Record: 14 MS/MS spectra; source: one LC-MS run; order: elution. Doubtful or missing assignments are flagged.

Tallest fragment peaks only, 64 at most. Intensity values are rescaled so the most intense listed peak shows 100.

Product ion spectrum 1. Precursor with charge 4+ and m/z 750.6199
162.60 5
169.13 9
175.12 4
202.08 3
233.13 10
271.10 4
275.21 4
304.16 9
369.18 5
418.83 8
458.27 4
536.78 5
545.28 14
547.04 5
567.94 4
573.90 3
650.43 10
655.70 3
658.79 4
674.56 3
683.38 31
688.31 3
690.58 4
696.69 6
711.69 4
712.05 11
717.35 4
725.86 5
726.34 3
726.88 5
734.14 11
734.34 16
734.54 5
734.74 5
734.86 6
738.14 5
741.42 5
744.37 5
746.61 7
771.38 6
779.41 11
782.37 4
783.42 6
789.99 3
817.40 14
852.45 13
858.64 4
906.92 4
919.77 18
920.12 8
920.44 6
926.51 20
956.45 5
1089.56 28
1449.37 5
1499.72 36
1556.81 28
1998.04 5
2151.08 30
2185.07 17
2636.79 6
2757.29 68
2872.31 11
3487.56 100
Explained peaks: b2 202.08, b3-H2O 271.10, y2 275.21, y9-NH3^2 536.78, y9^2 545.28, b6 688.31, y6 741.42, y22^3 771.38, y7-NH3 852.45, y8 926.51, y9 1089.56, y14 1556.81
Sequence: NSSYVHGGLDNNGKPAEAVYGQSEIHKK
Match probability: 90%
Also possible: nothing close

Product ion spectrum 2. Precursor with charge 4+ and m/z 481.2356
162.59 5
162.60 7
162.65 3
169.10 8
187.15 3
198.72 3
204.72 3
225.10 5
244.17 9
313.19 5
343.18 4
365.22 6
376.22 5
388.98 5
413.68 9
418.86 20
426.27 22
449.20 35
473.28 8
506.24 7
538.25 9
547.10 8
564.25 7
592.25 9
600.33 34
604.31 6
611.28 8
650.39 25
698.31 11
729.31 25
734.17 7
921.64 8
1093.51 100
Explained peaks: internal-PA 169.10, b2 225.10, y2 244.17, y3-H3PO4 313.19, b7^2 413.68, y4-H3PO4 426.27, b8^2 449.20, y4-H2O 506.24, b5 592.25, y6-H3PO4 600.33, y5 611.28, y6 698.31, b6 729.31, b10-H2O 1093.51
Sequence: HSETHHPALTLSSLS[+79.9663]PK
Match probability: 98%
Also possible: nothing close

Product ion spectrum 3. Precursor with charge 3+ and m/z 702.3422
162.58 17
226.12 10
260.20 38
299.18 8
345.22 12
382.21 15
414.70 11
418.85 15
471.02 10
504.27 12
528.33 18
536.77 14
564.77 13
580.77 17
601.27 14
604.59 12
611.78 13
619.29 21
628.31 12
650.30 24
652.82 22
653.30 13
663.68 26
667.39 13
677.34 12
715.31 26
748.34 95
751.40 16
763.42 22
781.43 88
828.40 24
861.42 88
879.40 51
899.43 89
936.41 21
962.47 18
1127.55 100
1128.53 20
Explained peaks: internal-PQ 226.12, y5-H3PO4^2 299.18, b8^2 414.70, y4 528.33, b6 601.27, b7 715.31, y7-H3PO4 781.43, b8 828.40, y7 879.40, b9 899.43, b11 1127.55
Sequence: SRGQGDNLALDVPSS[+79.9663]PQRK
Match probability: 85%
Also possible: nothing close

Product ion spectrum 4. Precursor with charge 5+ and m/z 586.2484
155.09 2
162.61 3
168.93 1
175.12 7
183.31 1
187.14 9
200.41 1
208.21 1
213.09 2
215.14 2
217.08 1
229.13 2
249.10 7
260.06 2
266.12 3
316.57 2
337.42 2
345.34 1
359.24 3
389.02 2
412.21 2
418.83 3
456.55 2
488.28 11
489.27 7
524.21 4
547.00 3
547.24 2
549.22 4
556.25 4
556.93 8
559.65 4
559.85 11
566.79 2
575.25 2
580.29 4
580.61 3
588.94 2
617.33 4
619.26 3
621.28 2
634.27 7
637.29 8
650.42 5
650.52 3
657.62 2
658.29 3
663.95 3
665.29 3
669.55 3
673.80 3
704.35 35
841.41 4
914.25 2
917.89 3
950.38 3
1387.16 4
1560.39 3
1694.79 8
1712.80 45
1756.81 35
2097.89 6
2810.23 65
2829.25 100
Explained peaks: y1 175.12, y2-NH3 229.13, b2-NH3 249.10, b2 266.12, y3 359.24, y7-H2O^2 412.21, y4 488.28, y9^2 547.24, y5 617.33, y6 704.35, y7 841.41
Sequence: HQSSREQDDYMRDWT[+79.9663]AHSEEIAR
Match probability: 65%
Also possible: HQSSREQDDY[+79.9663]MRDWTAHSEEIAR, 10%; HQS[+79.9663]SREQDDYMRDWTAHSEEIAR, 10%

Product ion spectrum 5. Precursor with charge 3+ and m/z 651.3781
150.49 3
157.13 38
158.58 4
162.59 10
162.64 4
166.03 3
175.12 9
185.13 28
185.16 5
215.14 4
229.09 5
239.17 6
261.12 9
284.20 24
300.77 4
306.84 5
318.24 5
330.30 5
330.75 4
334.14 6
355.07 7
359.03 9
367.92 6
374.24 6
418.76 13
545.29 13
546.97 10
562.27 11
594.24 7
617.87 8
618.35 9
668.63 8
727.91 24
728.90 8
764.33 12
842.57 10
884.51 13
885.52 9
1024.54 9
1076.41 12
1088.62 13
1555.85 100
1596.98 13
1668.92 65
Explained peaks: a2 157.13, b2 185.13, internal-LT 215.14, b3 284.20, y3 374.24, y11^2 617.87, y13^2 727.91, y16^2 884.51, y14 1555.85, y15 1668.92
Sequence: ALVLTGYGGYDKVKLQVK
Match probability: 90%
Also possible: nothing close

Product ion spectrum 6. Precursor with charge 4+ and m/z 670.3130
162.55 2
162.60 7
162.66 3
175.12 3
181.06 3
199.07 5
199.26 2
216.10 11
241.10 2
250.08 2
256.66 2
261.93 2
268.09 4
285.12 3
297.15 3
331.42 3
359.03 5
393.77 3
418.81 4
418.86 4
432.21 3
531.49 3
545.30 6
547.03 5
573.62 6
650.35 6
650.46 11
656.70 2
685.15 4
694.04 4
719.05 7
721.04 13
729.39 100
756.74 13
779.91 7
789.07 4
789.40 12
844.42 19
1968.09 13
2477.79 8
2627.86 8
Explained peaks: y1 175.12, b2-NH3 199.07, b2 216.10, b3-H3PO4 285.12, internal-STKD 432.21, y4 545.30, y6 729.39, y14^2 779.91, y7 844.42, y18-H3PO4 1968.09
Sequence: SQS[+79.9663]TEVS[+79.9663]IKGLEVSTKDPSLQER
Match probability: 50%
Also possible: SQS[+79.9663]T[+79.9663]EVSIKGLEVSTKDPSLQER, 15%; SQST[+79.9663]EVS[+79.9663]IKGLEVSTKDPSLQER, 15%

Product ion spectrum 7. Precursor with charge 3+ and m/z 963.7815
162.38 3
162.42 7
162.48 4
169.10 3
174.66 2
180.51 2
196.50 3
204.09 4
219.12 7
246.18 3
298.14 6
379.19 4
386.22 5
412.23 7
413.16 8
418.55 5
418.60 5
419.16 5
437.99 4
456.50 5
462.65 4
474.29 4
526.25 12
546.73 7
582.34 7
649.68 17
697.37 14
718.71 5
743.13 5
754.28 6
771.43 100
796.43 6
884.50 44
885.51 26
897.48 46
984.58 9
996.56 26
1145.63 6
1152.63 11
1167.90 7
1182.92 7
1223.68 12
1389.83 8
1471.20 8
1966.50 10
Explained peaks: y3 412.23, y5 582.34, y6 697.37, y7 796.43, y8 897.48, y9 996.56, y11 1152.63
Sequence: S[+79.9663]SISGVSMDSSAGSAFVSGVVTVDAVHQK
Match probability: 15%
Also possible: SSISGVSMDSSAGSAFVS[+79.9663]GVVTVDAVHQK, 15%; SSIS[+79.9663]GVSMDSSAGSAFVSGVVTVDAVHQK, 15%; SS[+79.9663]ISGVSMDSSAGSAFVSGVVTVDAVHQK, 15%

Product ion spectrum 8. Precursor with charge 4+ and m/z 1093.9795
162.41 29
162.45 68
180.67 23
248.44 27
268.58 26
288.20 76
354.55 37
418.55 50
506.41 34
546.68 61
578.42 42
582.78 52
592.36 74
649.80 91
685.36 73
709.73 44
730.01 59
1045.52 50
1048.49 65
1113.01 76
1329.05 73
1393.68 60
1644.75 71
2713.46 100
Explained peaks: y2 288.20, b5 592.36, y6 685.36, y19^2 1048.49, y20^2 1113.01
Sequence: HKLNVPET[+79.9663]MNEVLDMSDDEGEDAMTGETDKYLGPQDLR
Match probability: 35%
Also possible: HKLNVPETMNEVLDMS[+79.9663]DDEGEDAMTGETDKYLGPQDLR, 25%

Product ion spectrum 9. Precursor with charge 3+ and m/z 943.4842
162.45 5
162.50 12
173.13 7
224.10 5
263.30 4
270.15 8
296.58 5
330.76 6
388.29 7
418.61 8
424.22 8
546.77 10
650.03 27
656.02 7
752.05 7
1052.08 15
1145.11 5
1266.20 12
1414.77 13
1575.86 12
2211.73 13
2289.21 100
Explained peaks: b3-H3PO4 270.15, y3 388.29, y19^2 1052.08, y21^2 1145.11, y21 2289.21
Sequence: S[+79.9663]LSTAGESLYLVLGVDKNTAPEDIKK
Match probability: 25%
Also possible: SLS[+79.9663]TAGESLYLVLGVDKNTAPEDIKK, 25%; SLST[+79.9663]AGESLYLVLGVDKNTAPEDIKK, 5%

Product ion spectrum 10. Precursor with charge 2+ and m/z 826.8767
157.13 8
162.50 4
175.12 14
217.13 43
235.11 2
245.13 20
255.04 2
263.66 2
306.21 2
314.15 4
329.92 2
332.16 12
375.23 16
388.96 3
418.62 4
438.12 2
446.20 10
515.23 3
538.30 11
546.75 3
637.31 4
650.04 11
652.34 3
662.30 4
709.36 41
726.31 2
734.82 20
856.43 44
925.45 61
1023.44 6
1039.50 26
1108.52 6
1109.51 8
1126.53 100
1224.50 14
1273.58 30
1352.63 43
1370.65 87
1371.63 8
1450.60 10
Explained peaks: a2 157.13, y1 175.12, internal-PF-CO 217.13, internal-FS 235.11, internal-PF 245.13, internal-PFS-H2O 314.15, internal-PFS 332.16, y3 375.23, internal-PFSN 446.20, y4 538.30, y11-H3PO4^2 637.31, y5 652.34, y6 709.36, y12-NH3^2 726.31, y12^2 734.82, y7 856.43, y8-H3PO4 925.45, y8 1023.44, y9-H3PO4 1039.50, y10-H3PO4 1126.53, y10 1224.50, y11-H3PO4 1273.58, y12-H3PO4 1370.65, y12-H2O 1450.60
Sequence: ALPFSNS[+79.9663]FGNYSIR
Match probability: 99%
Also possible: nothing close

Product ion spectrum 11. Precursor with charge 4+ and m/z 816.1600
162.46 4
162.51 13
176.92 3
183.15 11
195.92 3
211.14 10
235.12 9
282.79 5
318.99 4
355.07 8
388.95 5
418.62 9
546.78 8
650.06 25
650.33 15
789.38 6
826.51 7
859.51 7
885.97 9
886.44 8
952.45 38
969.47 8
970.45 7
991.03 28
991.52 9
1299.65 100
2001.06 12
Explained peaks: internal-LP-CO 183.15, internal-LP 211.14, internal-PH 235.12, y12^2 650.33, y8 789.38, y17^2 885.97, y9 952.45, y19^2 991.03, y12 1299.65
Sequence: TLPS[+79.9663]PPPDEAPVPIVTSAIPHIYSSPGASQR
Match probability: 55%
Also possible: T[+79.9663]LPSPPPDEAPVPIVTSAIPHIYSSPGASQR, 5%

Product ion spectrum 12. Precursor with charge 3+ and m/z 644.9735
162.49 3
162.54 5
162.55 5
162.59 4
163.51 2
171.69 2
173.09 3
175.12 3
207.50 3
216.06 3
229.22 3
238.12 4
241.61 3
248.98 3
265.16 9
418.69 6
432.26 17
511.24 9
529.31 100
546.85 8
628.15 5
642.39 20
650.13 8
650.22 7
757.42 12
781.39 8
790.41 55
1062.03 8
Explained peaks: y1 175.12, y5^2 265.16, y4 432.26, y5 529.31, y7 757.42
Sequence: KGTLLIDS[+79.9663]S[+79.9663]TIDPAVSR
Match probability: 20%
Also possible: KGTLLIDS[+79.9663]ST[+79.9663]IDPAVSR, 15%; KGT[+79.9663]LLIDS[+79.9663]STIDPAVSR, 15%; KGT[+79.9663]LLIDSS[+79.9663]TIDPAVSR, 15%

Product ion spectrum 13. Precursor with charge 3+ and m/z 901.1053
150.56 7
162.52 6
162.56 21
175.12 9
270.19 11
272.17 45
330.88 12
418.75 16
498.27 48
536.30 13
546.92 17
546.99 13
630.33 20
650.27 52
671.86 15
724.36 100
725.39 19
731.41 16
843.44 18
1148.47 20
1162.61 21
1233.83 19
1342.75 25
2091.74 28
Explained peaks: y1 175.12, y2 272.17, y4 498.27, internal-PPEVI 536.30, y11^2 630.33, y12-H3PO4^2 671.86, y6 724.36, y10 1162.61
Sequence: SVATAPMT[+79.9663]PIVLT[+79.9663]PPEVIPEPEPR
Match probability: 35%
Also possible: S[+79.9663]VATAPMTPIVLT[+79.9663]PPEVIPEPEPR, 30%; SVAT[+79.9663]APMTPIVLT[+79.9663]PPEVIPEPEPR, 15%

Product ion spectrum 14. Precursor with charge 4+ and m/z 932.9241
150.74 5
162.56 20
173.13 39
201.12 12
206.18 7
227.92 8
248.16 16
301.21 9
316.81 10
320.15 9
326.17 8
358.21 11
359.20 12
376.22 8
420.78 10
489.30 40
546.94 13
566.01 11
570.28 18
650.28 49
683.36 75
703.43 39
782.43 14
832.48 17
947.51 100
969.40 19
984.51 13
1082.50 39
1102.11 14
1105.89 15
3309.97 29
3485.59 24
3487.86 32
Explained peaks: a2 173.13, b2 201.12, y2 248.16, y3-H2O 358.21, y3 376.22, y4 489.30, y6 703.43, y7 832.48, y8 947.51
Sequence: SLMS[+79.9663]S[+79.9663]PEDLTKDFEALKAEETAEVDETLLQTK
Match probability: 20%
Also possible: SLMSS[+79.9663]PEDLTKDFEALKAEET[+79.9663]AEVDETLLQTK, 20%; SLMSS[+79.9663]PEDLT[+79.9663]KDFEALKAEETAEVDETLLQTK, 10%

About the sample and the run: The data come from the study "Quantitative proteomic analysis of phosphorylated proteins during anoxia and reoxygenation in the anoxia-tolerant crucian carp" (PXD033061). Sample organism: Carassius carassius. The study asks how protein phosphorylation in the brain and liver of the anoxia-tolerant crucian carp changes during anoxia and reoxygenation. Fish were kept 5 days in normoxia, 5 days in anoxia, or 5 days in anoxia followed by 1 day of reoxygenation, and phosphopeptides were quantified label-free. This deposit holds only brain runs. Brain tissue lysed, acetone-precipitated, reduced, alkylated and trypsin-digested; phosphopeptides enriched on TiO2; nano-LC C18 50 cm, 180 min gradient; Q Exactive data-dependent top-10 HCD, label-free quantitation. Conditions of this sample: material: brain; extract: phosphopeptides (TiO2 enrichment). Digestion enzyme: trypsin. The measurements were made on Q Exactive.